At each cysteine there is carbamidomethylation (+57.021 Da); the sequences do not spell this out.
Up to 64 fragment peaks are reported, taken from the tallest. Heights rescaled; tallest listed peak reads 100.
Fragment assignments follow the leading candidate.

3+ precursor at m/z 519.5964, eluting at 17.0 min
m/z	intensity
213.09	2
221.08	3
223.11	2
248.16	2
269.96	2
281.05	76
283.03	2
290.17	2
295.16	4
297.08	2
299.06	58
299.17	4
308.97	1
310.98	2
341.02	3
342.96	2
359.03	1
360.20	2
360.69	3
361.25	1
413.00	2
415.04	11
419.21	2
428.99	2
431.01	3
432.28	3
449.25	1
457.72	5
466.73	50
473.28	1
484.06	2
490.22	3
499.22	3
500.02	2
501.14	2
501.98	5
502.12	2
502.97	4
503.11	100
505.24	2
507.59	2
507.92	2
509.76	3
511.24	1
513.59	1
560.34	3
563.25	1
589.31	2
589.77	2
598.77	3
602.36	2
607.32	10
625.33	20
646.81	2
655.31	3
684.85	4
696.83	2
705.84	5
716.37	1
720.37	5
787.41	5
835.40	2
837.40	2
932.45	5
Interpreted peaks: y8(2+) (466.73) | b6 (625.33) | b6-18 (607.32) | y8 (932.45) | y8-18(2+) (457.72) | b13(2+) (705.84) | y6 (720.37) | y12(2+) (684.85) | b11(2+) (598.77) | b9(2+) (499.22) | y4 (432.28) | y5 (560.34) | b12(2+) (655.31) | b9-18(2+) (490.22) | y6(2+) (360.69) | b13-18(2+) (696.83) | b11-18(2+) (589.77) | y7 (835.40) | y2 (248.16) | b8(2+) (419.21) | b8 (837.40) | b10(2+) (563.25) | y3 (361.25) | precursor-18(3+) (513.59)
ID: STLHSVPDCQAITK
Conf.: 0.99
Precursor error: +0.6 ppm | Backbone bonds with an ion: 9 of 13 | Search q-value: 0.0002 | Measured neutral mass: 1555.767 Da

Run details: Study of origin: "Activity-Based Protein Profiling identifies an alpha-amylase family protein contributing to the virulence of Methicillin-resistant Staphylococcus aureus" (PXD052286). Sample from Staphylococcus aureus. The sample: strain: USA300 JE2; material: cells; medium: tryptic soy agar with 100 mM MgCl2; time: 24 h growth; extract: streptavidin enrichment of probe-labelled proteins. Peptides were generated by digestion with trypsin. Acquired on LTQ Orbitrap with CID.